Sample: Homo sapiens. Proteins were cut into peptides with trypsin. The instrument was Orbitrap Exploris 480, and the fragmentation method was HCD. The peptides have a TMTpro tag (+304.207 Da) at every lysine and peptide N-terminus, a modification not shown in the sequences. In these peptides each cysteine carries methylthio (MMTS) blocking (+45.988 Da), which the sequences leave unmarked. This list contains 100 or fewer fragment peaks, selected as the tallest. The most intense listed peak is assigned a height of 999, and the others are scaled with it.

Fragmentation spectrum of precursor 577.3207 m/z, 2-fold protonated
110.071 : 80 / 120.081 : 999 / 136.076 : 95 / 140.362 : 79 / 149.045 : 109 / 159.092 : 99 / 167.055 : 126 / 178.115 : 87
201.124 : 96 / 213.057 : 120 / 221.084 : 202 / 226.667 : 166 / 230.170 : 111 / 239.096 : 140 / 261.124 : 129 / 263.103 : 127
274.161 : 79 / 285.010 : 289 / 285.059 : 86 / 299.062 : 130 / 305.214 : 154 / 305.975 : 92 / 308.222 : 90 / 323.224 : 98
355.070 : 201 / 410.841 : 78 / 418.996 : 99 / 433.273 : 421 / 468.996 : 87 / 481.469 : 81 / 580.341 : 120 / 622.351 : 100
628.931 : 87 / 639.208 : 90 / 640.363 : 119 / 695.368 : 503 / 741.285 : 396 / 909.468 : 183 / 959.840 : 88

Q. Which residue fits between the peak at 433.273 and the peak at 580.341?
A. The gap is 147.068, which matches phenylalanine (F), residue mass 147.068.

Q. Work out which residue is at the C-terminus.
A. Residue: leucine or isoleucine (L/I).

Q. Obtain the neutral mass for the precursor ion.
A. First m/z − 1.00728, then × 2: 1152.627 Da.

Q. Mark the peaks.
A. [(433.273, "b1"), (580.341, "b2"), (695.368, "b3"), (909.468, "b5"), (120.081, "imm(F)"), (305.214, "whole tag")]

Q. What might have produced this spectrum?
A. QFDVDIL 0.85

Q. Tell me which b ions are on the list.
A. b1, b2, b3 and b5.